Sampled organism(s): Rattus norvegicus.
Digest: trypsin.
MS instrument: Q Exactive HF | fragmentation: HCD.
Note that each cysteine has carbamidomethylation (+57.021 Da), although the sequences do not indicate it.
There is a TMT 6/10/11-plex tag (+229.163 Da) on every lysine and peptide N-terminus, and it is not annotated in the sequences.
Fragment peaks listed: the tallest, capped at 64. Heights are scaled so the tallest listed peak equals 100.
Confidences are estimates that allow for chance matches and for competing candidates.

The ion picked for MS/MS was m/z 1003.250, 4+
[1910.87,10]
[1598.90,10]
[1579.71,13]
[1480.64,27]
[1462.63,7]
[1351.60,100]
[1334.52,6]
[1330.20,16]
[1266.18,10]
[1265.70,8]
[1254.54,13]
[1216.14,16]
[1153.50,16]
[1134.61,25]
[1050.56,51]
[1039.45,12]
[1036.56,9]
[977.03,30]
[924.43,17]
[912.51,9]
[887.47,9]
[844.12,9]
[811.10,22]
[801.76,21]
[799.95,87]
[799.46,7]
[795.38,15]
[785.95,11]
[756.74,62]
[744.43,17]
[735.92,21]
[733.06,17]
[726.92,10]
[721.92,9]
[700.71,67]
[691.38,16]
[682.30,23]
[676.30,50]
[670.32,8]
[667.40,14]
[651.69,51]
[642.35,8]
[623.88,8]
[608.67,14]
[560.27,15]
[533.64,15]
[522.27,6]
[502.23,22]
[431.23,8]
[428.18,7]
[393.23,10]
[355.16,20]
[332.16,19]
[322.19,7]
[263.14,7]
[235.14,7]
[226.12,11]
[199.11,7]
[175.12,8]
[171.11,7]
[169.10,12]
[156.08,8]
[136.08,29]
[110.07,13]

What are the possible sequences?
KLCMAALSHQPQEFPAYVEPTNDEICEAFR, firm, 99%

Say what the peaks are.
110.07 (imm. H) | 136.08 (imm. Y) | 169.10 (internal PA) | 171.11 (internal PT-CO) | 175.12 (y1) | 199.11 (internal PT) | 226.12 (internal QP) | 235.14 (internal YV-CO) | 263.14 (internal YV) | 322.19 (y2) | 332.16 (internal PAY) | 355.16 (internal PQE) | 393.23 (y3) | 428.18 (internal PTND) | 431.23 (internal PAYV) | 502.23 (internal PQEF) | 522.27 (y4) | 533.64 (b10^3+) | 560.27 (internal PAYVE) | 608.67 (b12^3+) | 623.88 (b7^2+) | 651.69 (b13^3+) | 667.40 (b8^2+) | 670.32 (internal PQEFPA) | 676.30 (y11^2+) | 682.30 (y5) | 700.71 (b14^3+) | 726.92 (b9-H2O^2+) | 733.06 (b15^3+) | 735.92 (b9^2+) | 756.74 (b16^3+) | 795.38 (y6) | 799.95 (b10^2+) | 811.10 (b17^3+) | 844.12 (b18^3+) | 912.51 (b12^2+) | 924.43 (y7) | 977.03 (b13^2+) | 1039.45 (y8) | 1050.56 (b14^2+) | 1134.61 (b16^2+) | 1153.50 (y9) | 1216.14 (b17^2+) | 1254.54 (y10) | 1330.20 (b19^2+) | 1351.60 (y11) | 1462.63 (y12-H2O) | 1480.64 (y12) | 1579.71 (y13) | 1598.90 (b10) | 1910.87 (y16)

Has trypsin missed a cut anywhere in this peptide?
Missed cleavages: 1; C-terminal to K1.